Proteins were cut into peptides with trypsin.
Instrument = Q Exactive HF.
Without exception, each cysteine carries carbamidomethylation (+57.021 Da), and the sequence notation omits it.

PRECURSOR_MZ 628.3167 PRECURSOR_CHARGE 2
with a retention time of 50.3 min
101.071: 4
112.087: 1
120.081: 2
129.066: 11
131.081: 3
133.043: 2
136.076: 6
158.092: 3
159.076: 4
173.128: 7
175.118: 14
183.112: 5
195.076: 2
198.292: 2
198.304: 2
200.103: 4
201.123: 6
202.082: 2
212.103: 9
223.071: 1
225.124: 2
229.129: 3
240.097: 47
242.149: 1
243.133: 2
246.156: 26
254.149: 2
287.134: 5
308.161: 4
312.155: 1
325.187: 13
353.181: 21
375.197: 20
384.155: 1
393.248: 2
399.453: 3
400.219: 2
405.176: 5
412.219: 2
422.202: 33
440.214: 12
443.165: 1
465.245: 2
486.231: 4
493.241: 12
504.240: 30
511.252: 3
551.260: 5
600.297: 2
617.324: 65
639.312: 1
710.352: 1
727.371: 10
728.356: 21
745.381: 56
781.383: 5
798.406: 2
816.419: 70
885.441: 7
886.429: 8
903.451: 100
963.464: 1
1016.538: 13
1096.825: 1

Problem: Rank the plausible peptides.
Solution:
1. [Gln->pyro-Glu]-QQLSAQLEEAR: confident

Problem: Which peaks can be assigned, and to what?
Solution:
101.071,immonium Q
112.087,immonium R-NH3
131.081,int(SA-CO)
158.092,y1-NH3
159.076,int(SA)
173.128,int(LS-CO)
175.118,y1
183.112,int(LS-H2O)
200.103,int(AQ)
201.123,int(LS)
212.103,a2
223.071,b2-NH3
225.124,int(LE-H2O)
229.129,y2-NH3
240.097,b2
242.149,int(QL)
243.133,int(LE)
246.156,y2
287.134,int(SAQ)
325.187,a3
353.181,b3
375.197,y3
400.219,int(QLSA)
412.219,a4
422.202,b4-H2O
440.214,b4
486.231,y4-H2O
493.241,b5-H2O
504.240,y4
511.252,b5
600.297,y5-NH3
617.324,y5
639.312,b6
727.371,y6-H2O
728.356,y6-NH3
745.381,y6
798.406,y7-H2O
816.419,y7
885.441,y8-H2O
886.429,y8-NH3
903.451,y8
1016.538,y9

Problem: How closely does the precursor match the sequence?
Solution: theoretical_mz=628.3175; error=-1.3 ppm.

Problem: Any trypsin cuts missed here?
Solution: None were missed.

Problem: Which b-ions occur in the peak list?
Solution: b2, b3, b4, b5 and b6.